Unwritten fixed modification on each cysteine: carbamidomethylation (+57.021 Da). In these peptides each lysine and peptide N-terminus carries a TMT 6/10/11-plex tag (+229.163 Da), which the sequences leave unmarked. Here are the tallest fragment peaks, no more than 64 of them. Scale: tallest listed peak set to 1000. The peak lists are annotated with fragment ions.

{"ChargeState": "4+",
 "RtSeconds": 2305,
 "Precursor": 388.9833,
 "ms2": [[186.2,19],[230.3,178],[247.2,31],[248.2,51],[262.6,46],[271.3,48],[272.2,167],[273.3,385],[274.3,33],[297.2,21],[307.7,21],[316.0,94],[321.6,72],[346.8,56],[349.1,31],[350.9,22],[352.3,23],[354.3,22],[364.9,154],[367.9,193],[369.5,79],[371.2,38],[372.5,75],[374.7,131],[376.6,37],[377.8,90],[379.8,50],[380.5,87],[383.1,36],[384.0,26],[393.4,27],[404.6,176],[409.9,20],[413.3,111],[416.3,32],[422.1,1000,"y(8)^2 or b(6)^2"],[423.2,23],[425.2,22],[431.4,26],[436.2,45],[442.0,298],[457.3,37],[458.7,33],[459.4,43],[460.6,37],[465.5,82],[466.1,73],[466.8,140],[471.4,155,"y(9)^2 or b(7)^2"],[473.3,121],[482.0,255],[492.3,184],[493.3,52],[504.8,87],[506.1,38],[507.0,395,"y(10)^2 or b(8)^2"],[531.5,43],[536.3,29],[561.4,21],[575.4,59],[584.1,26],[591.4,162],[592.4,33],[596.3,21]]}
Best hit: VPDAVMVAVPAVR (confidence 40%); alternatively another sequence or form (confidence 60%)
Observed mass: 1551.904 Da

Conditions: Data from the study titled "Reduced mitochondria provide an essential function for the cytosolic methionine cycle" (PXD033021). Sampled organism(s): Paratrimastix pyriformis. Sample details: material: cells; tmt channels: differential centrifugation subcellular fractions (LOPIT). enzyme=trypsin. Peptides were fragmented with CID and the spectra were recorded on Orbitrap Fusion. Fragment masses are of low resolution, good to about 0.5 m/z.